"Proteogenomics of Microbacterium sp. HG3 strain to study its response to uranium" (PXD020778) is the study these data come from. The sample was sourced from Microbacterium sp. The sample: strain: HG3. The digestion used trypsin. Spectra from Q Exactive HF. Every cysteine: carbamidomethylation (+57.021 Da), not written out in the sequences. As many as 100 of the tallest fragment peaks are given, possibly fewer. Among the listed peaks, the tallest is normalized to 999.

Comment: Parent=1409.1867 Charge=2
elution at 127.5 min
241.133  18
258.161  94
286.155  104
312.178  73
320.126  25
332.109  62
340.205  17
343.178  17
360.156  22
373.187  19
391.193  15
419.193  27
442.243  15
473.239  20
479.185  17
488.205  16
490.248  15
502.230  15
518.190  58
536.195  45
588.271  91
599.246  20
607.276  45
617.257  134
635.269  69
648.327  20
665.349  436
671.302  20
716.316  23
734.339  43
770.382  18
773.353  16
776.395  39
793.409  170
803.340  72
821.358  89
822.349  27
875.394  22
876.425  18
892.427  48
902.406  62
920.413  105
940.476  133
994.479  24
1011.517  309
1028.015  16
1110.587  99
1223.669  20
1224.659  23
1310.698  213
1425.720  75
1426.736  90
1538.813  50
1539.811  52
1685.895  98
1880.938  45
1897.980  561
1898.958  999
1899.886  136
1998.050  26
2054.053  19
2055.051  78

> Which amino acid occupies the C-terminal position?
The residue is arginine (R).

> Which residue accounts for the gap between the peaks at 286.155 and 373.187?
The gap amounts to 87.032; the matching residue is serine (S) at residue mass 87.032.

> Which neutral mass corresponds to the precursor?
Result 2816.359 Da; calc: (m/z − 1.00728) × 2.

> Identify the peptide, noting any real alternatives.
1. WVSEDFGVPDFLDSLVAFQPQQHR (prob. 99%)

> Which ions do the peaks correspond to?
258.161 → a2+
286.155 → b2+
312.178 → y2+
320.126 → internal-DFG
332.109 → internal-SED
360.156 → internal-PDF
373.187 → b3+
419.193 → internal-DFGV
473.239 → internal-PDFL
502.230 → b4+
588.271 → internal-PDFLD
599.246 → b5-H2O+
617.257 → b5+
648.327 → y5-NH3+
665.349 → y5+
793.409 → y6+
803.340 → b7-H2O+
821.358 → b7+
892.427 → a8+
902.406 → b8-H2O+
920.413 → b8+
940.476 → y7+
994.479 → y8-NH3+
1011.517 → y8+
1110.587 → y9+
1223.669 → y10+
1310.698 → y11+
1425.720 → y12+
1538.813 → y13+
1539.811 → y13+ isotope
1685.895 → y14+
1880.938 → y16-NH3+
1897.980 → y16+
2054.053 → y18+